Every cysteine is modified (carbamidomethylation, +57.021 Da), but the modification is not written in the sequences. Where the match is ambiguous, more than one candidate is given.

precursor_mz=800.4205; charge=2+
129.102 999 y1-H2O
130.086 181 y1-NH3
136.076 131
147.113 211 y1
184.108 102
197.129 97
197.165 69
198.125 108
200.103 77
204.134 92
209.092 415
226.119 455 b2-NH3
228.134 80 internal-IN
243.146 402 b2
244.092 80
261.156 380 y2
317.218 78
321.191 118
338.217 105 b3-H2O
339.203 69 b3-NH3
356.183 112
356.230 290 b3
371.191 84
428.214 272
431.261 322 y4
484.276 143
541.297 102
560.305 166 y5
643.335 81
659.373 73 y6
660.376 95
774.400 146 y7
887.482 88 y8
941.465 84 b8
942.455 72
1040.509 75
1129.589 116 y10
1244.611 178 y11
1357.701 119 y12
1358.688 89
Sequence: NKIDNQLDVEGINK [near certain, 99%]
PTMs: none
Theoretical neutral mass: 1598.8264 Da
Precursor error: +0.0 ppm
Intensity explained: 64%
Residues whose order the peaks leave open: N1-K2, N5-Q6, G11-I12

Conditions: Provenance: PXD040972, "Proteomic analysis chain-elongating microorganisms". Recorded for this sample: organism: Clostridium kluyveri-dominated enrichment culture; material: cell pellet; medium: mineral medium. The protease used was trypsin. Measured on Q Exactive (HCD).